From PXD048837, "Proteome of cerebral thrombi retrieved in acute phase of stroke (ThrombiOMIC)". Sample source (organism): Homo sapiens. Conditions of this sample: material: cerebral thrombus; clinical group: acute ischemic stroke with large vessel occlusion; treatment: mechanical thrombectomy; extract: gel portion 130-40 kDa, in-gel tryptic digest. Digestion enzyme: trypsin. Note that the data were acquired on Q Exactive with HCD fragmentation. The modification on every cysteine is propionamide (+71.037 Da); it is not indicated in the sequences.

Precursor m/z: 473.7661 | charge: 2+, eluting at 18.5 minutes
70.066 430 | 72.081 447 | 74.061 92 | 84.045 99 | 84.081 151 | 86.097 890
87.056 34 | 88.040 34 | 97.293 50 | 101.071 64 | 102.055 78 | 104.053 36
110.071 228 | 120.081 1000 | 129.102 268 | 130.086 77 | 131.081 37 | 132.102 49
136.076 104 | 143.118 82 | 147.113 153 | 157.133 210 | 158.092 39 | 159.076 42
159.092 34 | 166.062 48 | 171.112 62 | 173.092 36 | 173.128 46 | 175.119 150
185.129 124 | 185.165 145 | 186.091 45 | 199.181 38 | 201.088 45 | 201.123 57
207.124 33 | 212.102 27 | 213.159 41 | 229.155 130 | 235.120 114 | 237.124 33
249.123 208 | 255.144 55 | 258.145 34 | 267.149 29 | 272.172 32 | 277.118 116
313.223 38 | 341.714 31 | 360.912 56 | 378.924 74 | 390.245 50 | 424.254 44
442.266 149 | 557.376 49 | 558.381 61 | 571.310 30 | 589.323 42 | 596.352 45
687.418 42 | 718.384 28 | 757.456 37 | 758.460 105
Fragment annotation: no assignments
Interpretation: no peptide assigned